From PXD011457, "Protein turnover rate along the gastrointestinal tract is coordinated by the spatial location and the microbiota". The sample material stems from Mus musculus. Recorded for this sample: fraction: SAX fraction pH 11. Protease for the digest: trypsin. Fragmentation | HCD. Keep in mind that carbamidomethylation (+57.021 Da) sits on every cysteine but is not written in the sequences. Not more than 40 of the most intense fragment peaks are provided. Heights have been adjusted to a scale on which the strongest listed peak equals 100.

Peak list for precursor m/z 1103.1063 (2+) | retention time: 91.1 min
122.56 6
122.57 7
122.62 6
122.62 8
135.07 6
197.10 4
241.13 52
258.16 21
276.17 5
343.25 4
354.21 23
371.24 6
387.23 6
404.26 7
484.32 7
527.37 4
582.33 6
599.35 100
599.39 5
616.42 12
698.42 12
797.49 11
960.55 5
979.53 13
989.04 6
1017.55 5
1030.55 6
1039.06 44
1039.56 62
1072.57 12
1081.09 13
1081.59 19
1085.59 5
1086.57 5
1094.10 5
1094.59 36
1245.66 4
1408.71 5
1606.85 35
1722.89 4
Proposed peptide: TRIIDVVYNASNNELVRTK
Confidence in the match: almost certain
Other possibilities: none
PTMs: none | Error: +3.0 ppm | Explained intensity: 62% | Bond coverage: 10 of 18 | Protein: Small ribosomal subunit protein eS8 (Rps8, P62242) | Taxon: Mus musculus | Neutral mass: 2204.198 Da
Annotation:
122.56 6 unassigned
122.57 7 unassigned
122.62 6 unassigned
122.62 8 unassigned
135.07 6 unassigned
197.10 4 unassigned
241.13 52 b2-NH3
258.16 21 b2
276.17 5 unassigned
343.25 4 a3
354.21 23 b3-NH3
371.24 6 b3
387.23 6 y3-NH3
404.26 7 y3
484.32 7 b4
527.37 4 unassigned
582.33 6 b5-NH3
599.35 100 b5
599.39 5 y5-NH3
616.42 12 y5
698.42 12 b6
797.49 11 b7
960.55 5 b8
979.53 13 b17²⁺
989.04 6 unassigned
1017.55 5 unassigned
1030.55 6 unassigned
1039.06 44 unassigned
1039.56 62 unassigned
1072.57 12 unassigned
1081.09 13 unassigned
1081.59 19 unassigned
1085.59 5 unassigned
1086.57 5 unassigned
1094.10 5 p-H2O²⁺
1094.59 36 p-NH3²⁺
1245.66 4 y11
1408.71 5 y12
1606.85 35 y14
1722.89 4 unassigned